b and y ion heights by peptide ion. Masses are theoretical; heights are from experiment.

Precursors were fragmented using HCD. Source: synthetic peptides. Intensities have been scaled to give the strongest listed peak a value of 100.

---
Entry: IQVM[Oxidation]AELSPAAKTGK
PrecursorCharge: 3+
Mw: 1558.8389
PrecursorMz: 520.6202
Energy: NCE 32
ions:
  147.1128: 26.0  # y1
  204.1343: 6.5  # y2
  242.1499: 37.0  # b2
  305.1819: 9.9  # y3
  336.7056: 91.8  # y7++
  341.2183: 3.8  # b3
  380.2216: 24.9  # y8++
  433.2769: 11.0  # y4
  436.7636: 4.6  # y9++
  488.2537: 11.8  # b4
  501.2849: 9.8  # y10++
  504.3140: 16.3  # y5
  536.8035: 17.7  # y11++
  575.3511: 18.2  # y6
  610.3212: 40.2  # y12++
  659.8554: 38.5  # y13++
  672.4039: 100.0  # y7
  688.3334: 24.0  # b6
  707.3740: 5.6  # b14++
  759.4359: 37.4  # y8
  801.4175: 7.8  # b7
  872.5200: 16.9  # y9
  1001.5626: 5.6  # y10
  1072.5997: 13.6  # y11

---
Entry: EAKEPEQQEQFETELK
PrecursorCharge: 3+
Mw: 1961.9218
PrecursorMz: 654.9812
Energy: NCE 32
ions:
  147.1128: 25.2  # y1
  201.0870: 6.3  # b2
  260.1969: 47.5  # y2
  329.1819: 8.3  # b3
  342.6636: 2.2  # b6++
  383.7027: 6.2  # y6++
  389.2395: 17.1  # y3
  406.6929: 2.9  # b7++
  447.7320: 2.4  # y7++
  458.2245: 23.7  # b4
  470.7222: 3.5  # b8++
  490.2871: 61.8  # y4
  535.2435: 2.0  # b9++
  555.2773: 3.3  # b5
  576.2826: 2.6  # y9++
  619.3297: 60.2  # y5
  640.3119: 1.9  # y10++
  684.3199: 16.7  # b6
  753.3596: 10.8  # y12++
  766.3981: 100.0  # y6
  812.3785: 12.1  # b7
  852.3734: 1.4  # b14++
  881.9283: 6.0  # y14++
  894.4567: 54.3  # y7
  908.9154: 1.6  # b15++
  917.4469: 1.9  # y15++
  940.4371: 5.2  # b8
  1023.4993: 50.5  # y8
  1069.4796: 3.6  # b9
  1151.5579: 15.5  # y9
  1197.5382: 1.2  # b10
  1279.6165: 1.8  # y10
  1408.6591: 1.0  # y11
  1505.7118: 1.2  # y12

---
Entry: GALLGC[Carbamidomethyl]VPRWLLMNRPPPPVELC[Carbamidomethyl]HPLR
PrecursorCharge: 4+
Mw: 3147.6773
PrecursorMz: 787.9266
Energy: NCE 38
ions:
  129.0659: 15.6  # b2
  175.1190: 90.8  # y1
  242.1499: 100.0  # b3
  261.6610: 11.7  # y4++
  288.2030: 8.3  # y2
  341.6763: 4.7  # y5++
  355.2340: 11.3  # b4
  374.2026: 16.9  # y9+++
  385.2558: 91.6  # y3
  522.3147: 46.3  # y4
  560.8002: 6.7  # y9++
  561.3033: 5.1  # y14+++
  609.3266: 28.8  # y10++
  657.8530: 11.5  # y11++
  671.3545: 4.3  # b7
  682.3453: 53.2  # y5
  706.3794: 14.8  # y12++
  709.3887: 4.0  # b19+++
  795.4294: 51.0  # y6
  826.7839: 5.7  # y20+++
  869.4738: 30.2  # b15++
  876.4639: 4.7  # b23+++
  906.9716: 4.5  # y15++
  913.1503: 6.6  # y22+++
  924.4720: 48.0  # y7
  932.1575: 56.9  # y23+++
  963.5137: 6.1  # y16++
  969.8522: 18.2  # y24+++
  1007.5468: 7.4  # y25+++
  1023.5404: 13.3  # y8
  1113.0953: 9.9  # y18++
  1113.1135: 9.9  # b20++
  1120.5931: 32.3  # y9
  1177.6349: 24.4  # b21++
  1217.6460: 25.8  # y10
  1314.6987: 15.0  # y11
  1411.7515: 34.4  # y12

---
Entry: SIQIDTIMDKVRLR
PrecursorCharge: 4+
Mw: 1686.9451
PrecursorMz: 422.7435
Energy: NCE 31
ions:
  175.1190: 24.2  # y1
  201.1234: 22.2  # b2
  288.2030: 9.9  # y2
  329.1819: 10.8  # b3
  336.2374: 45.5  # y5++
  344.2112: 2.4  # y8+++
  377.8937: 4.3  # y9+++
  393.7509: 20.8  # y6++
  416.2361: 6.2  # y10+++
  453.9308: 2.2  # y11+++
  459.2711: 100.0  # y7++
  515.8131: 39.1  # y8++
  557.2930: 1.9  # b5
  566.3370: 46.0  # y9++
  623.8505: 92.4  # y10++
  658.3406: 2.6  # b6
  671.4675: 2.6  # y5
  680.3925: 12.4  # y11++
  786.4944: 2.0  # y6

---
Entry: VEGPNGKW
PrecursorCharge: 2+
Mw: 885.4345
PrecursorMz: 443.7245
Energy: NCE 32
ions:
  205.0972: 12.7  # y1
  229.1183: 52.7  # b2
  286.1397: 7.7  # b3
  301.1583: 16.1  # y5++
  329.6690: 9.3  # y6++
  333.1921: 14.2  # y2
  390.2136: 20.5  # y3
  394.1903: 0.6  # y7++
  504.2565: 11.3  # y4
  601.3093: 17.6  # y5
  658.3307: 100.0  # y6
  682.3519: 1.0  # b7
  787.3734: 30.0  # y7

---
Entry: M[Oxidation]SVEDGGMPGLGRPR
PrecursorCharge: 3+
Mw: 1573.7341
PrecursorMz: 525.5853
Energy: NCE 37
ions:
  175.1190: 9.4  # y1
  235.0747: 21.8  # b2
  272.1717: 12.4  # y2
  334.1431: 12.9  # b3
  376.7299: 61.1  # y7++
  442.2502: 6.3  # y8++
  470.7609: 7.6  # y9++
  485.2943: 3.2  # y4
  499.2716: 100.0  # y10++
  556.7851: 37.4  # y11++
  621.3064: 58.3  # y12++
  655.3998: 3.1  # y6
  670.8406: 27.2  # y13++
  714.3566: 14.7  # y14++
  752.4526: 23.5  # y7
  997.5360: 2.1  # y10

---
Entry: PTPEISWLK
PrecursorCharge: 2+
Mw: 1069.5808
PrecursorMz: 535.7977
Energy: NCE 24
ions:
  147.1128: 4.8  # y1
  199.1077: 61.3  # b2
  260.1969: 1.8  # y2
  425.2031: 0.9  # b4
  436.7475: 88.3  # y7++
  446.2762: 1.2  # y3
  487.2713: 9.0  # y8++
  533.3082: 3.0  # y4
  538.2871: 1.2  # b5
  646.3923: 3.6  # y5
  775.4349: 3.0  # y6
  872.4876: 100.0  # y7
  973.5353: 7.3  # y8

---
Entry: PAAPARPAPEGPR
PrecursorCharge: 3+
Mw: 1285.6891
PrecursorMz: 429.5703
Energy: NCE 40
ions:
  169.0972: 70.9  # b2
  175.1190: 31.9  # y1
  240.1343: 16.2  # b3
  272.1717: 9.9  # y2
  278.1479: 2.9  # y5++
  329.1932: 53.0  # y3
  362.1928: 2.9  # y7++
  475.7620: 4.7  # y9++
  524.2883: 55.4  # y10++
  555.2885: 15.4  # y5
  559.8069: 56.4  # y11++
  564.3253: 4.2  # b6
  595.3254: 100.0  # y12++
  626.3256: 4.3  # y6
  723.3784: 72.9  # y7

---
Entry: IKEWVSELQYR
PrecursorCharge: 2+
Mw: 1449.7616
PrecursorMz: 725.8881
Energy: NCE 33
ions:
  175.1190: 12.0  # y1
  242.1863: 38.2  # b2
  338.1823: 7.2  # y2
  371.2289: 39.4  # b3
  466.2408: 7.9  # y3
  540.7773: 0.6  # y8++
  557.3006: 7.1  # b9++
  557.3082: 7.1  # b4
  579.3250: 20.4  # y4
  656.3766: 6.3  # b5
  669.3461: 37.5  # y10++
  708.3675: 13.5  # y5
  795.3995: 91.1  # y6
  872.4512: 1.7  # b7
  894.4680: 60.1  # y7
  1080.5472: 71.8  # y8
  1113.5939: 0.8  # b9
  1209.5898: 100.0  # y9
  1337.6848: 2.6  # y10

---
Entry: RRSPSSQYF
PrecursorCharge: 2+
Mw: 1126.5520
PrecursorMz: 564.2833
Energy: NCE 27
ions:
  166.0863: 26.2  # y1
  292.6668: 7.5  # b5++
  313.2095: 14.7  # b2
  329.1496: 42.2  # y2
  336.1828: 8.8  # b6++
  400.2121: 42.2  # b7++
  481.7438: 100.0  # b8++
  728.3250: 31.2  # y6
  799.4169: 8.6  # b7
  815.3570: 11.3  # y7

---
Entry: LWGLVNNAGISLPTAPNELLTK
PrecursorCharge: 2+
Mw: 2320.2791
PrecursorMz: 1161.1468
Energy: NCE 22
ions:
  248.1605: 8.2  # y2
  357.1921: 3.4  # b3
  361.2445: 8.9  # y3
  474.3286: 7.3  # y4
  797.4304: 3.6  # b7
  814.4669: 30.7  # y7
  868.4676: 14.5  # b8
  885.5040: 7.3  # y8
  925.4890: 11.9  # b9
  983.0544: 5.2  # y19++
  1038.5731: 21.6  # b10
  1083.6045: 100.0  # y10
  1125.6051: 9.7  # b11
  1196.6885: 10.9  # y11
  1238.6892: 27.3  # b12
  1283.7206: 44.7  # y12
  1396.8046: 10.7  # y13
  1436.7897: 4.6  # b14
  1453.8260: 20.2  # y14
  1507.8268: 10.0  # b15